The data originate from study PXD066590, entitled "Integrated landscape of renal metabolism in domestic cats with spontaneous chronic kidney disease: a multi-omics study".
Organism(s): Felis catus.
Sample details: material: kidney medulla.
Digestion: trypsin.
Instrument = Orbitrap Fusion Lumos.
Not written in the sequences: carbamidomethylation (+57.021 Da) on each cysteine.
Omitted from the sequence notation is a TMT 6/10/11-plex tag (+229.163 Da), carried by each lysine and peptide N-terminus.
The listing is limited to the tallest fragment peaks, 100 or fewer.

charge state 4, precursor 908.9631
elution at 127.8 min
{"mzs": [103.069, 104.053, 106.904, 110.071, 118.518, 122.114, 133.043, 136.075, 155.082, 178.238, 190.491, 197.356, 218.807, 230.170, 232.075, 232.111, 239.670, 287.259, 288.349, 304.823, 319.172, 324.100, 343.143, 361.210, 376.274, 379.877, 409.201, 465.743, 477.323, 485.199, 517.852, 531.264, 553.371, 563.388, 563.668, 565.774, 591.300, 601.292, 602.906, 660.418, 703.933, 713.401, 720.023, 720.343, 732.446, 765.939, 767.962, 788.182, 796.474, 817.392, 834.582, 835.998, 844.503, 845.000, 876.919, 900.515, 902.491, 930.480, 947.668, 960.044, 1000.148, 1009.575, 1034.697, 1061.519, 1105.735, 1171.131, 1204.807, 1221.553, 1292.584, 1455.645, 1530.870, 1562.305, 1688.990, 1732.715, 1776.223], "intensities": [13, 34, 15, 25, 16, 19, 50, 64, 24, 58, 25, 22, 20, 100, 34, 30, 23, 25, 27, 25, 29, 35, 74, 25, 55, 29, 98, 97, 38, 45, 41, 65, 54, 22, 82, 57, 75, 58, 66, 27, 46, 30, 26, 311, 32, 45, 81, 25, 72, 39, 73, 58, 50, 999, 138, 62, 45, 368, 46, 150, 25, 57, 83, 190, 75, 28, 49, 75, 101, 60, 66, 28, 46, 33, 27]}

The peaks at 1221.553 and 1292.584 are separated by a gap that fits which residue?
The distance between the peaks is 71.031, which fits the residue mass of alanine (A), 71.037.

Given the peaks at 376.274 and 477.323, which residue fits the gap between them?
The spacing comes out at 101.049. That corresponds to threonine (T), residue mass 101.048.

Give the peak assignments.
y1	376.274
y2	477.323
y3	834.582
y4	947.668
y5	1034.697
y5++	517.852
y6	1105.735
y6++	553.371
y7	1204.807
y7++	602.906
y8++	660.418
y9++	703.933
y10++	732.446
y11++	767.962
y12++	796.474
y13	1688.990
y13++	845.000
y13+++	563.668
y15++	960.044
y16++	1009.575
y18++	1171.131
b1	361.210
b3	591.300
b4	720.343
b5	817.392
b6	930.480
b7	1061.519
b8	1221.553
b9	1292.584
b10	1455.645
y13-H2O++	835.998
y14-H2O++	900.515
a6	902.491
PG internal	155.082
CA internal	232.075
YC internal	324.100
PGAGSD internal	485.199
immonium M	104.053
immonium C(cam)	133.043
immonium Y	136.075
intact tag	230.170

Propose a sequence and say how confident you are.
* MTEEPLMCAYCVTEPGAGSDVASIKTK: 99%